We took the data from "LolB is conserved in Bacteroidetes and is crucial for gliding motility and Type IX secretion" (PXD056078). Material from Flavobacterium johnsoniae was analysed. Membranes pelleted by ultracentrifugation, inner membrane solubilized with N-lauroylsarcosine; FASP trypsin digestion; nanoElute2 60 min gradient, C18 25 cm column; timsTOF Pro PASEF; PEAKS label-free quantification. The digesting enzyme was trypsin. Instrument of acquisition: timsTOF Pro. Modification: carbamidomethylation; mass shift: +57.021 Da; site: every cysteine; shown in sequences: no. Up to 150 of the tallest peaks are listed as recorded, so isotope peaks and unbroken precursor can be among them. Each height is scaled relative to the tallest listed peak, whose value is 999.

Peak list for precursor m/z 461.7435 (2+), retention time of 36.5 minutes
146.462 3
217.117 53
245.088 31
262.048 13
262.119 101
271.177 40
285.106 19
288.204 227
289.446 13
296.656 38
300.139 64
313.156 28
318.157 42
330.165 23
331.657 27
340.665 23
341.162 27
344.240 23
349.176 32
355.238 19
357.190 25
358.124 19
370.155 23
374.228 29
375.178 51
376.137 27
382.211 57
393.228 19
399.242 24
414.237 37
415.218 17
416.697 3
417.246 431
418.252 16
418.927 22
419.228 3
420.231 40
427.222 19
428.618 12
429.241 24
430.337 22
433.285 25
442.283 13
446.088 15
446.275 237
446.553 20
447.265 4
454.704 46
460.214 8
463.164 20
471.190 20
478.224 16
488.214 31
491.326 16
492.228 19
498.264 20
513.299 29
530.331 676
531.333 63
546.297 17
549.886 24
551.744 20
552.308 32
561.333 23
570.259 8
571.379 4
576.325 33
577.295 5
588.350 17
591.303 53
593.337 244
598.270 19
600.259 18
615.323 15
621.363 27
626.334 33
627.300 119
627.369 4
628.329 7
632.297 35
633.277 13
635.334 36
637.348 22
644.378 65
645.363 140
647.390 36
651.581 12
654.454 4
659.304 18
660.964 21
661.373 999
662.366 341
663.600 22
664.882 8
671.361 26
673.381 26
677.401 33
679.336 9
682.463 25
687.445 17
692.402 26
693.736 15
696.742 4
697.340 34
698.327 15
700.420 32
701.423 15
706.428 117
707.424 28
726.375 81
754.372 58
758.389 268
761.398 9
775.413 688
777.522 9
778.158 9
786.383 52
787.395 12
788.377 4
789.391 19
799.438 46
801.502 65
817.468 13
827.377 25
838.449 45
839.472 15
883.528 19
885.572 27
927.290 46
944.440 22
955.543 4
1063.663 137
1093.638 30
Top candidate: FNMIEIR
Certainty: almost certain
Mods: none
Calculated mass: 921.4742 Da
Error: -1.9 ppm
Share of listed intensity explained: 47%
Bonds covered: 5 of 6
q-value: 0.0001
Matched peaks: 661.37 y5, 775.41 y6, 530.33 y4, 417.25 y3, 758.39 y6-17, 288.20 y2, 262.12 b2, 531.33 y4 iso1, 271.18 y2-17, 513.30 y4-17, 376.14 b3-17, 418.25 y3 iso1